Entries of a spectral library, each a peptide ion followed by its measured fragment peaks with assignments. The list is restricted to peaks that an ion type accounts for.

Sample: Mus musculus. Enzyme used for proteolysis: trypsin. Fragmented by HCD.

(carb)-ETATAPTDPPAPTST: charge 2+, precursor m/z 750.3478
145.061 80 a1
171.113 192 int(PT-CO)
173.056 263 b1
189.087 66 y2-H2O
199.108 249 int(PT)
207.098 81 y2
256.092 348 b2-H2O
266.150 290 int(PPA)
268.129 169 int(PTS-H2O)
274.103 261 b2
286.140 85 int(PTS)
314.134 86 int(PTD)
327.130 318 b3-H2O
345.141 215 b3
385.171 193 int(APTD)
405.198 702 y4
411.190 59 int(PTDP)
428.178 999 b4-H2O
499.214 316 b5-H2O
551.286 67 int(PPAPTS)
579.277 571 int(PTDPPA)
670.342 954 y7
812.340 61 b8-H2O
983.467 206 y10
Est. probability: 90%